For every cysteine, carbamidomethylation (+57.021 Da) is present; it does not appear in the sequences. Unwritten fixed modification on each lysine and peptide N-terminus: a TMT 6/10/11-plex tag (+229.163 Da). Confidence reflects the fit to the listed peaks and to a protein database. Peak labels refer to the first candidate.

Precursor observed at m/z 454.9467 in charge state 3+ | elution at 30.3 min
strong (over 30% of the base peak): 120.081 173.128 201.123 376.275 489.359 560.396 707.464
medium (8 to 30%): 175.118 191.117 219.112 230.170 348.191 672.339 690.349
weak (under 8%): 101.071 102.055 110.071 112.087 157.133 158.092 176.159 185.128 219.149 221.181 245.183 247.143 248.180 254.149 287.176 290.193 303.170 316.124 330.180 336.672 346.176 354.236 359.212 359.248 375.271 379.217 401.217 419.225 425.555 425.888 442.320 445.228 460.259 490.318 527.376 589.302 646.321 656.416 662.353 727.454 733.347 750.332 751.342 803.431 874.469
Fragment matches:
376.275	y_1 +K
489.359	y_2 +L
245.183	y_2++
560.396	y_3 +A
359.212	b_1 +E
460.259	b_2 +T
589.302	b_3 +E
690.349	b_4 +T
803.431	b_5 +I
874.469	b_6 +A
359.248	y_1-NH3
672.339	b_4-H2O
662.353	a_4
445.228	int TETI
102.055	Imm-E
230.170	tag ion
Suggested sequence: ETETIALK
Match confidence: 99%
Modifications: only the fixed ones
Molecular formula: C55[13C]8H109N11[15N]2O19
Precursor mass error: +0.8 ppm
Bond coverage: 7 of 7
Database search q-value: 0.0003
Precursor neutral mass: 1361.818 Da
Order not shown by the fragments: none

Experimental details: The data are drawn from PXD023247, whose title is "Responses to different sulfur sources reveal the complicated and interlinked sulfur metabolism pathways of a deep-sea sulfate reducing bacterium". Organism: Oceanidesulfovibrio marinus. Sample details: run type: fraction series; strain: CS1; material: cells. Proteins were cut into peptides with trypsin. How were the spectra acquired? On Q Exactive Plus, using HCD.